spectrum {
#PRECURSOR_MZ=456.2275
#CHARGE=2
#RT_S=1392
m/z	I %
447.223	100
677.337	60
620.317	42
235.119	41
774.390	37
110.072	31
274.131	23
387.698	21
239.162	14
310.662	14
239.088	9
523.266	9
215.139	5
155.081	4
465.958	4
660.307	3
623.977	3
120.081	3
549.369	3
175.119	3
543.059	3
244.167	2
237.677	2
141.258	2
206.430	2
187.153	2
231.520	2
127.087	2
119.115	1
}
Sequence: HPGPGSFGR
ID confidence: 99%
Modified residues: none
Elemental formula: C40H58N14O11
Intensity explained: 88%
Bonds covered: 5 of 8
Protein: Ephrin-B3 (EFNB3, Q15768)
Location: 263-271
Species: Homo sapiens
Measured neutral mass: 910.440 Da
Ions assigned: 447.223 -> parent-18(2+), 677.337 -> y7, 620.317 -> y6, 235.119 -> b2, 774.390 -> y8, 110.072 -> imm. H, 274.131 -> b3-18, 387.698 -> y8(2+), 310.662 -> y6(2+), 523.266 -> y5, 155.081 -> int. PG, 660.307 -> y7-17, 120.081 -> imm. F, 175.119 -> y1, 127.087 -> int. PG-28

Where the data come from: Source species: Homo sapiens. Digestion protease: trypsin. The method of fragmentation was HCD.